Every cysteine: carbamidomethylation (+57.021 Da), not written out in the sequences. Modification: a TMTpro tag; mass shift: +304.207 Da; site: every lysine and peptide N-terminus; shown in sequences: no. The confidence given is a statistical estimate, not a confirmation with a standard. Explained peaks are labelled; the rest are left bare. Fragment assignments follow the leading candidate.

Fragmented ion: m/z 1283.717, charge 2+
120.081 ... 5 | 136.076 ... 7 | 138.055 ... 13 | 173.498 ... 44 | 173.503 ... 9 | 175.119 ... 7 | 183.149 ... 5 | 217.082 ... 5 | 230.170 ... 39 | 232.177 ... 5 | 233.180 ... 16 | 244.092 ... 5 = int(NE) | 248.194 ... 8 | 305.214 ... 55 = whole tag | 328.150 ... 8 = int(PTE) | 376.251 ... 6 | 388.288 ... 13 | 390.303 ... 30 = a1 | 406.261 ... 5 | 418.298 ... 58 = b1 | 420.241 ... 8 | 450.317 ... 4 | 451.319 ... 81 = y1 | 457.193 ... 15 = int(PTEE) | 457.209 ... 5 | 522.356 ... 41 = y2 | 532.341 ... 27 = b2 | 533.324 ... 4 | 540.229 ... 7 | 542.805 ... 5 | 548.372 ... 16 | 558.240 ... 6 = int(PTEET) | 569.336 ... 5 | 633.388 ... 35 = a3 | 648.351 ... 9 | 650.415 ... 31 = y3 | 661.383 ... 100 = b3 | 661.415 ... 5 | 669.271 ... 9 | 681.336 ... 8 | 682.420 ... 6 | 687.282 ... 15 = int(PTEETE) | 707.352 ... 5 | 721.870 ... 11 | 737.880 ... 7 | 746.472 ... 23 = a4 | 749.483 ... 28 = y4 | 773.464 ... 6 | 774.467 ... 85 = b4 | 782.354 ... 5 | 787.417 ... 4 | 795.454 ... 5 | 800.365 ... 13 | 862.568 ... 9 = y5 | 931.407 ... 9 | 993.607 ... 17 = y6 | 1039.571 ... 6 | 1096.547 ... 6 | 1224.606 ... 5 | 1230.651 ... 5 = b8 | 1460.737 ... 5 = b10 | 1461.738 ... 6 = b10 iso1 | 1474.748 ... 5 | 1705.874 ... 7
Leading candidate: INELPTEETEIMIVQAK
Estimated probability: 99%
Close rivals: none
Mods: only the fixed ones
Elemental formula: C101[13C]14H194N22[15N]4O36S
Theoretical neutral mass: 2565.4221 Da
Intensity explained: 65%
Cleavages seen: 12 of 16
Protein: Bromodomain containing 4 (Brd4, D3ZGX8)
Taxon: Rattus norvegicus

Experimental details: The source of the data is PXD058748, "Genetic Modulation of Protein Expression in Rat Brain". Species sampled: Rattus norvegicus. Conditions of this sample: material: whole brain. Digest: trypsin. For these measurements the instrument was Orbitrap Fusion and fragmentation was done by HCD.